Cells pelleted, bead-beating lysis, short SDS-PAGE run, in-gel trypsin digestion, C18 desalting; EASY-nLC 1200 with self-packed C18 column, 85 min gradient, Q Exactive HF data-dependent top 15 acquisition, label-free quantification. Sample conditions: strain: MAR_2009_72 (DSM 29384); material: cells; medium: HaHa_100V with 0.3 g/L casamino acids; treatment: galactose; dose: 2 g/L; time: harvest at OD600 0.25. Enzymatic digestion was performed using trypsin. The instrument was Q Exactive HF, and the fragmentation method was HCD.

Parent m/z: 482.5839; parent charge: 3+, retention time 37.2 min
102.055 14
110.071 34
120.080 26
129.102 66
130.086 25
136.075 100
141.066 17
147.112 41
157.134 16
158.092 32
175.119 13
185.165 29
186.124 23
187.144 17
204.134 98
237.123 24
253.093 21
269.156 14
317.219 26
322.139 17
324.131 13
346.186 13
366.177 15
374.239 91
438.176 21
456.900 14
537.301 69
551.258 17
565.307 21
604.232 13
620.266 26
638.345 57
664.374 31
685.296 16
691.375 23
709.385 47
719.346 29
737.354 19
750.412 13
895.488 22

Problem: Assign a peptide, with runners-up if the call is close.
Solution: NADHISVATYGIGK, 99%

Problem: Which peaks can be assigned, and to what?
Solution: {"110.071": "immonium H", "129.102": "y1-H2O", "130.086": "y1-NH3", "136.075": "immonium Y", "147.112": "y1", "158.092": "a2", "186.124": "y2-H2O", "204.134": "y2", "253.093": "int DH", "269.156": "y5++", "317.219": "y3", "322.139": "int TYG", "324.131": "int ADH", "346.186": "y7-H2O++", "366.177": "int DHI", "374.239": "y4", "438.176": "b4", "537.301": "y5", "551.258": "b5", "638.345": "y6", "691.375": "y7-H2O", "709.385": "y7", "719.346": "b7-H2O", "737.354": "b7", "895.488": "y9"}

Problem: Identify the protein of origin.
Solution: Esterase (SAMN05192540_0877, A0A1H4KCN6, Maribacter dokdonensis), residues 229 to 242.

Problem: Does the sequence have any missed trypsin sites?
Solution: It has none.

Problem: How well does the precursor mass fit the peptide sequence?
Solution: -0.8 ppm, based on a calculated m/z of 482.5843.

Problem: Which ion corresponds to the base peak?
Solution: At m/z 136.075 the ion is immonium Y, which denotes the immonium ion of tyrosine.